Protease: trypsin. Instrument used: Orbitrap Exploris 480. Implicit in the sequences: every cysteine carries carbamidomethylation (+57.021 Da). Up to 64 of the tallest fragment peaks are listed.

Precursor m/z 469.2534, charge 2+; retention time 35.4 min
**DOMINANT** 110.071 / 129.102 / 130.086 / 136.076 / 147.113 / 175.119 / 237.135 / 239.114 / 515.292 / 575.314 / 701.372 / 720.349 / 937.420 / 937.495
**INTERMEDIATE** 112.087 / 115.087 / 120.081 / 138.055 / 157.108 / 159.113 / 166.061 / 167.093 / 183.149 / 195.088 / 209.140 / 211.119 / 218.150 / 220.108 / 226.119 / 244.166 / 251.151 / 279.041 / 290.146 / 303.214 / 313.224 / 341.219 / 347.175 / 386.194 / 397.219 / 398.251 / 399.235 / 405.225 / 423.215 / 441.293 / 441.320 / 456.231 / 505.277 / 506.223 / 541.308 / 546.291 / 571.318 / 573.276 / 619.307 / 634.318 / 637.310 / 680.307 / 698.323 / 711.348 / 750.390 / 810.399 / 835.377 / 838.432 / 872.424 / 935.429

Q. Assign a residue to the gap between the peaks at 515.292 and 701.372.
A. Subtraction gives 186.080, which matches the residue mass of tryptophan (W) (186.079).

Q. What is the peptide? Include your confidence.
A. VHWPDRK - fairly high

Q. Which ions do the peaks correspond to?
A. 110.07 -> imm H | 112.09 -> imm R-NH3 | 129.10 -> y1-H2O+ | 130.09 -> y1-NH3+ | 147.11 -> y1+ | 209.14 -> a2+ | 237.14 -> b2+ | 303.21 -> y2+ | 423.22 -> b3+ | 515.29 -> y4+ | 701.37 -> y5+ | 838.43 -> y6+ | 937.50 -> p+

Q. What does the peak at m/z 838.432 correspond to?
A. The ion y6+ accounts for m/z 838.432: the last 6 residues (HWPDRK), charge 1+.

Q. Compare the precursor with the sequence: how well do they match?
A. Computed m/z 469.2538, giving -0.8 ppm error.

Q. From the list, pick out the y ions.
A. y1, y2, y4, y5 and y6.